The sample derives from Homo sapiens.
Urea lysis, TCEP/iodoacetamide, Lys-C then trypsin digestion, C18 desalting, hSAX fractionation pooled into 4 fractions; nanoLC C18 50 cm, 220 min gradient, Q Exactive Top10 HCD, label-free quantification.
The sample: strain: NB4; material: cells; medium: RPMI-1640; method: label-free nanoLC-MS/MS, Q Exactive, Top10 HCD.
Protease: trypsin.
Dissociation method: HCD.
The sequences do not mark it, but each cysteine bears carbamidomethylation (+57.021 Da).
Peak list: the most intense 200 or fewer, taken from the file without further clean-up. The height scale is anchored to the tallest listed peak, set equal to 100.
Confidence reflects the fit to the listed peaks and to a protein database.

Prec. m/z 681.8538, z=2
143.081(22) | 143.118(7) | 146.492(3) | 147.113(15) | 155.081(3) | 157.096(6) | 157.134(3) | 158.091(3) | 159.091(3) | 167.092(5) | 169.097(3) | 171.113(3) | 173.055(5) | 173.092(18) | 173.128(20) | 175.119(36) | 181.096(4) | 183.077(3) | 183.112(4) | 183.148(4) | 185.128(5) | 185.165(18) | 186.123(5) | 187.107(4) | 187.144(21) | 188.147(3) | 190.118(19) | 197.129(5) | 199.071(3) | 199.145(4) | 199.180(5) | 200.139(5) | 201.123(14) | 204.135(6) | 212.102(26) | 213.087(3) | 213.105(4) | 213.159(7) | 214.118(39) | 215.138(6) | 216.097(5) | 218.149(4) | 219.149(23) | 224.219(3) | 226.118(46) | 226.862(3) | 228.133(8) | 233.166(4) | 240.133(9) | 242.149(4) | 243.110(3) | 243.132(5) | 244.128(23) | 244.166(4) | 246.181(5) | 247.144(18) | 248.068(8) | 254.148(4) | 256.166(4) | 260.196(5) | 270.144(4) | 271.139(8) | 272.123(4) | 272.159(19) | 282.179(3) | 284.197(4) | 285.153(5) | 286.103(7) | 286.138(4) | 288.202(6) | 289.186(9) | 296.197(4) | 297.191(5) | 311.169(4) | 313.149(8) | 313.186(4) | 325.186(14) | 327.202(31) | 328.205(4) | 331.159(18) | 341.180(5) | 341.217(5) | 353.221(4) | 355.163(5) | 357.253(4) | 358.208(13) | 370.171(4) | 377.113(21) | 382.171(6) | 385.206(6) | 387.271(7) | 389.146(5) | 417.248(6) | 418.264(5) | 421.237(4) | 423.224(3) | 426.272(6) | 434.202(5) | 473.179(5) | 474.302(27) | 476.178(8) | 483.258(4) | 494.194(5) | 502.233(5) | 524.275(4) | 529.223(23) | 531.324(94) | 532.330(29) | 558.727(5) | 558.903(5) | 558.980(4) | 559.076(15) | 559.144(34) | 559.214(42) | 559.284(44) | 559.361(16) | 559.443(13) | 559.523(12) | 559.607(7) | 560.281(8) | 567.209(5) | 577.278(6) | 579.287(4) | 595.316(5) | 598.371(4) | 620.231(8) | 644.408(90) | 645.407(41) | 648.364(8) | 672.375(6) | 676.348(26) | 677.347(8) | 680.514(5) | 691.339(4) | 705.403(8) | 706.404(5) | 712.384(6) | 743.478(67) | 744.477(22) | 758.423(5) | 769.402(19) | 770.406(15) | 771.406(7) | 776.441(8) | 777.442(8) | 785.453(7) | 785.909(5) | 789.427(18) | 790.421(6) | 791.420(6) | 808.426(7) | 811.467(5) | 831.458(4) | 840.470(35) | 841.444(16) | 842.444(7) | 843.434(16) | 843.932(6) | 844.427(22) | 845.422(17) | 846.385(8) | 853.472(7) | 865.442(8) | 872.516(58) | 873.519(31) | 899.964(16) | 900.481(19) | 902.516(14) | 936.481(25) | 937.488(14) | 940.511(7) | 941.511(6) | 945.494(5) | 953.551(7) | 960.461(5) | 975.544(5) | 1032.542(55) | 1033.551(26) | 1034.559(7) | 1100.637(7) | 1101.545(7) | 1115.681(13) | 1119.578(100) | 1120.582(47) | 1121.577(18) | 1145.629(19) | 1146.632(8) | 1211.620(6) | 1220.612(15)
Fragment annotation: 175.119 y1; 288.202 y2; 387.271 y3; 474.302 y4; 531.324 y5; 644.408 y6; 743.478 y7; 872.516 y8; 1032.542 y9; 1119.578 y10; 244.128 b2; 331.159 b3; 620.231 b5; 158.091 y1-NH3; 226.118 b2-H2O; 313.149 b3-H2O; 473.179 b4-H2O; 377.113 int(SCE); 389.146 int(CEV); 476.178 int(SCEV); 502.233 int(CEVL); 532.330 y5 13C; 645.407 y6 13C; 744.477 y7 13C; 873.519 y8 13C; 1033.551 y9 13C; 1034.559 y9 13C2; 1120.582 y10 13C; 1121.577 y10 13C2
Shortlist: {"[Carbamyl]-SISCEVLGSVLR": "99%"}
Modifications: carbamylation on the N-terminus | Chemical formula: C56H99N17O20S | Precursor error: -3.1 ppm | Bonds covered: 10 of 11 | Protein match: A-kinase anchor protein 11 (AKAP11, Q9UKA4) | Location: 494-505 | Measured neutral mass: 1361.693 Da